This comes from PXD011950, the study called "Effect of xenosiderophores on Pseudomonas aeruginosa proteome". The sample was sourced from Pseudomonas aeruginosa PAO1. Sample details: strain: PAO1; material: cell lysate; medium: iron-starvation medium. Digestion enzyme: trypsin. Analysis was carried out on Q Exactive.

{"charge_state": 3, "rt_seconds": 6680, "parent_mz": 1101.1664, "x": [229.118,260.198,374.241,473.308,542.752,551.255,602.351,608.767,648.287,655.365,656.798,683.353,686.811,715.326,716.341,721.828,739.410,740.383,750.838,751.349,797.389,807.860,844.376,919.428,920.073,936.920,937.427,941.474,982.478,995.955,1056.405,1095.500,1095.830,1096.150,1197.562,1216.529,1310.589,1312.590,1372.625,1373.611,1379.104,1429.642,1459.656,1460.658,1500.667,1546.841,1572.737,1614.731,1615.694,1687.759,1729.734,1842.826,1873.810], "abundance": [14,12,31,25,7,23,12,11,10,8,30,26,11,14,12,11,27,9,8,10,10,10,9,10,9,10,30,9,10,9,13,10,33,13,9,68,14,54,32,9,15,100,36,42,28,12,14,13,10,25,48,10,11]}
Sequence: VEFGLHGGANNTDFIDNAGGVDC[Carbamidomethyl]SDHEVNIK (0.99)
Modifications: carbamidomethylation on C23; Molecular formula: C139H209N41O51S; Calculated monoisotopic mass: 3300.4742 Da; Precursor mass error: +1.0 ppm; Matched intensity: 82%; Source protein: NAD-specific glutamate dehydrogenase (gdhB, Q9HZE0); Taxon: Pseudomonas aeruginosa; Measured neutral mass: 3300.477 Da; Stretches of unproven order: V1-E2, F3-H6, A9-N10, N11-T12, G20-V21, S24-D25, I30-K31
Explained peaks: 1429.642 y13; 1216.529 y10; 1312.590 b13; 1729.734 y16; 1460.658 b14 isotope; 1459.656 b14; 1095.830 parent-NH3³⁺ isotope; 1372.625 y12; 374.241 y3; 656.798 b13²⁺; 1500.667 y14; 739.410 y6; 683.353 b6; 1687.759 b16; 473.308 y4; 551.255 y9²⁺; 229.118 b2; 1572.737 b15; 715.326 y13²⁺; 1614.731 y15; 602.351 y5; 260.198 y2; 721.828 b14-NH3²⁺; 608.767 y10²⁺; 686.811 y12²⁺; 648.287 b13-NH3²⁺; 1095.500 parent-NH3³⁺; 936.920 b18²⁺; 1842.826 y17; 982.478 b10; 797.389 b8; 807.860 y15²⁺; 941.474 y8; 740.383 b7; 1197.562 b12; 844.376 b16²⁺; 750.838 y14²⁺